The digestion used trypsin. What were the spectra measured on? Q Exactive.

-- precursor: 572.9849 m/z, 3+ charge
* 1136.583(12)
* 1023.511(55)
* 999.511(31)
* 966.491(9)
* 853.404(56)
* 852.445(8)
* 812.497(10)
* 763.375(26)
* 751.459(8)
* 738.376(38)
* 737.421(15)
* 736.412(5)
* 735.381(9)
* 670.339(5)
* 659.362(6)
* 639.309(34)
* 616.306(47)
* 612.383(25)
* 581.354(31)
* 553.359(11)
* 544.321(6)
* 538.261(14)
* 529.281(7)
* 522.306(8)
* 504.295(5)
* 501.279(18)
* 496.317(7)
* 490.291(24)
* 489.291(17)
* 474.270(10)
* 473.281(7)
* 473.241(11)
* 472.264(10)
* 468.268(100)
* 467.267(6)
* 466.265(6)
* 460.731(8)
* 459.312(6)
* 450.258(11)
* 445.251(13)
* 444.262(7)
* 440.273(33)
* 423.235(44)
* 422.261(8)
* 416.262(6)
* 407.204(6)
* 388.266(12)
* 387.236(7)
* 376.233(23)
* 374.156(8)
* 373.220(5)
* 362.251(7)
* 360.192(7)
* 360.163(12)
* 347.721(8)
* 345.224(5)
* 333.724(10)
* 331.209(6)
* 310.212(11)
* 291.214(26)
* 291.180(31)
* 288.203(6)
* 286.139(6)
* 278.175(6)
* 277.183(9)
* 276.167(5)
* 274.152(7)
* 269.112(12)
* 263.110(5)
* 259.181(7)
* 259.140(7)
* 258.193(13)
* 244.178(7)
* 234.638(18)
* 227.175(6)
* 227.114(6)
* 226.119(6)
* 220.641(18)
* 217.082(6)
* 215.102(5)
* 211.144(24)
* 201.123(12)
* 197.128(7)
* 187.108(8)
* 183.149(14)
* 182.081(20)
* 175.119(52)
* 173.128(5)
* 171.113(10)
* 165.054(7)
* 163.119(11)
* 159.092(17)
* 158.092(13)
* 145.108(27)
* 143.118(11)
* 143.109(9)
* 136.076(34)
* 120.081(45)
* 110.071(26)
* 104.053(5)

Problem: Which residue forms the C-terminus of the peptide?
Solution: R, that is, arginine.

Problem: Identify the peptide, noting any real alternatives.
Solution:
#1 [+144.1021]-VSHLLGIN[+0.9840]VTDFTR, 0.99

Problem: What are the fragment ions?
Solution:
468.268,b(3)+
853.404,y(7)+
1023.511,y(9)+
175.119,y(1)+
120.081,immonium F
423.235,y(3)+
738.376,y(6)+
639.309,y(5)+
440.273,a(3)+
581.354,b(4)+
291.180,b(4)++
145.108,tag ion
110.071,immonium H
490.291,b(8)++
376.233,b(6)++
234.638,b(3)++
538.261,y(4)+
158.092,y(1)-NH3+
201.123,VT internal
450.258,b(3)-H2O+
553.359,a(4)+
143.118,LG-CO internal
171.113,LG internal
966.491,y(8)+
751.459,b(6)+
187.108,N[+0.9840]V-CO internal
347.721,b(5)++
259.140,y(2)-NH3+
244.178,b(1)+
286.139,GIN[+0.9840] internal
217.082,TD internal
227.175,LL internal
331.209,b(2)+
215.102,N[+0.9840]V internal
173.128,VT-CO internal
276.167,y(2)+